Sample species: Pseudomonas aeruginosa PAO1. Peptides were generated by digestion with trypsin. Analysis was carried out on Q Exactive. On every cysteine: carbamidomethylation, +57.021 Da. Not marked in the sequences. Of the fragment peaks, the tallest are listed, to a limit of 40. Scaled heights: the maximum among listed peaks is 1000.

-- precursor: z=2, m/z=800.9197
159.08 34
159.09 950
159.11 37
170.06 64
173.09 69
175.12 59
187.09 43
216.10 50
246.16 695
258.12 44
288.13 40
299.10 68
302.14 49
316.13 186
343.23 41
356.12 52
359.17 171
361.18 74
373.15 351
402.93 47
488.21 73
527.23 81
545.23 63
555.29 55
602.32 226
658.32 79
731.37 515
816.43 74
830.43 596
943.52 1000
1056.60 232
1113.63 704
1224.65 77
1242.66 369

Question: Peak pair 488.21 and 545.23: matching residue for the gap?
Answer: That is a gap of 57.02, so it matches glycine (G) (residue mass 57.02).

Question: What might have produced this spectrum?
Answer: TAWEGILVEQLDAR (99%)

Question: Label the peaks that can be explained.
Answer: y1 at 175.12, y2 at 246.16, y3 at 361.18, y5 at 602.32, y6 at 731.37, y7 at 830.43, y8 at 943.52, y9 at 1056.60, y10 at 1113.63, y11 at 1242.66, b2 at 173.09, b3 at 359.17, b4 at 488.21, b5 at 545.23, b6 at 658.32, y11-H2O at 1224.65, b5-H2O at 527.23, internal AW at 258.12, internal WE-CO at 288.13, internal WE at 316.13, internal WEG at 373.15, imm. W at 159.09

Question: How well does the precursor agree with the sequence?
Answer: Error in ppm: -0.5 (calculated m/z 800.9201).